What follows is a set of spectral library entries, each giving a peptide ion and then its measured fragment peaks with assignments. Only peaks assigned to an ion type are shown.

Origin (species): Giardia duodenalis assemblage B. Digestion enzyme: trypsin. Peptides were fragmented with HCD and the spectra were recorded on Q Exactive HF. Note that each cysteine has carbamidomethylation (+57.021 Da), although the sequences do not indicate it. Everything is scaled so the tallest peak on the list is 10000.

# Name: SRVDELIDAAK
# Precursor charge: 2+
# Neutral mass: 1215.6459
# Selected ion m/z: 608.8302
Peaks
84.045 | 1604 imm E-H2O
84.081 | 5587 imm K-NH3
86.097 | 8544 imm L/I
102.055 | 507 imm E
129.102 | 9799 y1-H2O
130.086 | 5656 y1-NH3
147.113 | 10000 y1
159.076 | 539 int. DA-CO
187.071 | 573 int. DA
200.139 | 1255 y2-H2O
201.123 | 827 y2-NH3
217.082 | 1154 int. DE-CO
218.150 | 5201 y2
227.114 | 1512 b2-NH3
229.117 | 1530 int. ID
244.137 | 607 b2
245.077 | 698 int. DE
289.187 | 5547 y3
350.686 | 473 b6^2
404.214 | 2006 y4
407.225 | 770 b7^2
458.235 | 2442 b4
464.740 | 1656 b8^2
517.297 | 534 y5
587.278 | 1838 b5
599.826 | 869 precursor-H2O^2
600.318 | 644 precursor-NH3^2
700.361 | 4457 b6
759.418 | 504 y7
785.450 | 643 a7
813.444 | 1961 b7
928.473 | 9574 b8
973.519 | 631 y9
999.511 | 3757 b9
1042.551 | 1743 a10
1070.546 | 3548 b10
Confidence in the match: firm, 99%

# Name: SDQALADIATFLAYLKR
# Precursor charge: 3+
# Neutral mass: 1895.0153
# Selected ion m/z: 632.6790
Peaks
136.075 | 1755 imm Y
157.134 | 3174 int. AL-CO
172.108 | 882 int. QA-CO
175.071 | 3210 a2
175.118 | 4141 y1
185.128 | 4487 int. AL
187.070 | 822 int. AD
200.103 | 1595 int. QA
200.139 | 946 y3-NH3^2
201.123 | 4004 int. DI-CO
203.066 | 5737 b2
229.117 | 1912 int. DI
244.092 | 2290 int. DQ
300.155 | 7021 int. LAD
303.214 | 1417 y2
313.115 | 1478 b3-H2O
313.187 | 795 int. QAL
314.097 | 821 b3-NH3
331.124 | 5229 b3
371.192 | 4307 int. ALAD
384.149 | 815 b4-H2O
402.161 | 5093 b4
416.299 | 1589 y3
541.822 | 2913 y9^2
579.359 | 3750 y4
589.352 | 1057 y10-H2O^2
598.365 | 2688 y10^2
650.397 | 6997 y5
655.876 | 3555 y11^2
691.393 | 5308 y12^2
747.934 | 2286 y13^2
763.483 | 6108 y6
783.451 | 1964 y14^2
910.546 | 5078 y7
1011.598 | 9106 y8
1082.636 | 10000 y9
1195.716 | 1318 y10
1310.737 | 2102 y11
1381.783 | 1042 y12
Confidence in the match: firm, 99%